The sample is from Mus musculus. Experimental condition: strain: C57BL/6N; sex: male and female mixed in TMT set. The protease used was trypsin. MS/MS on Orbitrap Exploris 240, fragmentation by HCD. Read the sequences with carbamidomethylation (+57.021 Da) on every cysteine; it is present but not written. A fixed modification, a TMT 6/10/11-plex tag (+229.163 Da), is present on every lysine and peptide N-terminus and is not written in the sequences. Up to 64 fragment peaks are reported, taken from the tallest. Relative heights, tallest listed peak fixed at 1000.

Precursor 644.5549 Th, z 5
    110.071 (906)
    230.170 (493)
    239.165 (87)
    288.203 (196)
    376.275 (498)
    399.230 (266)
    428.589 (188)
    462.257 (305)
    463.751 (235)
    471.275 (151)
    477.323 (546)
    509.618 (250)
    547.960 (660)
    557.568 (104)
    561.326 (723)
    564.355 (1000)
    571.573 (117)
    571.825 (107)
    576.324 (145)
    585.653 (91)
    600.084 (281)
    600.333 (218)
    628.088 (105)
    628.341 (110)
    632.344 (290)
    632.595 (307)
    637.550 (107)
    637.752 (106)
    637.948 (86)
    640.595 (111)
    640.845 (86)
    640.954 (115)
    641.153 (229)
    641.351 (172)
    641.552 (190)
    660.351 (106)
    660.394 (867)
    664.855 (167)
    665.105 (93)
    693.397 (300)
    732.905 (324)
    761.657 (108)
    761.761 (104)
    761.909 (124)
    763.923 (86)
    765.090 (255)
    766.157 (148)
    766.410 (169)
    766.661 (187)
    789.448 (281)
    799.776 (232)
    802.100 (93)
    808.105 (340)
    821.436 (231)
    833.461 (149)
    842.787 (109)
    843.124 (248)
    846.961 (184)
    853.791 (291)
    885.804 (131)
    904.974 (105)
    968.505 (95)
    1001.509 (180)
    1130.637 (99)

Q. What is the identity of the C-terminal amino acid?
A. The residue is lysine (K).

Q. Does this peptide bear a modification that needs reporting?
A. Modifications to report: none.

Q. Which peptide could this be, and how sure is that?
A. TMVVHEKQDDLGKGGNEESTK, 99%

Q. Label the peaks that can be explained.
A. 376.275 -> y1 | 477.323 -> y2 | 239.165 -> y2^2 | 564.355 -> y3 | 693.397 -> y4 | 732.905 -> y10^2 | 789.448 -> y11^2 | 846.961 -> y12^2 | 968.505 -> y14^2 | 765.090 -> y15^3 | 808.105 -> y16^3 | 853.791 -> y17^3 | 462.257 -> b2 | 561.326 -> b3 | 660.394 -> b4 | 399.230 -> b5^2 | 463.751 -> b6^2 | 428.589 -> b7^3 | 471.275 -> b8^3 | 763.923 -> b9^2 | 509.618 -> b9^3 | 821.436 -> b10^2 | 547.960 -> b10^3 | 585.653 -> b11^3 | 761.761 -> b15^3 | 799.776 -> b16^3 | 842.787 -> b17^3 | 885.804 -> b18^3 | 640.954 -> p-H2O^5 | 641.153 -> p-NH3^5 | 110.071 -> imm. H | 230.170 -> whole tag | 641.351 -> p-NH3^5 13C | 641.552 -> p-NH3^5 13C2 | 843.124 -> b17^3 13C

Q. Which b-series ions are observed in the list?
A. b2, b3, b4, b5, b6, b7, b8, b9, b10, b11, b15, b16, b17 and b18.

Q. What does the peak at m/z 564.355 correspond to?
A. The ion y3 gives the peak at m/z 564.355; it corresponds to the last 3 residues (STK), charge 1+.

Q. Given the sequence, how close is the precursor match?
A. Calculated m/z 644.5558 implies an error of -1.3 ppm.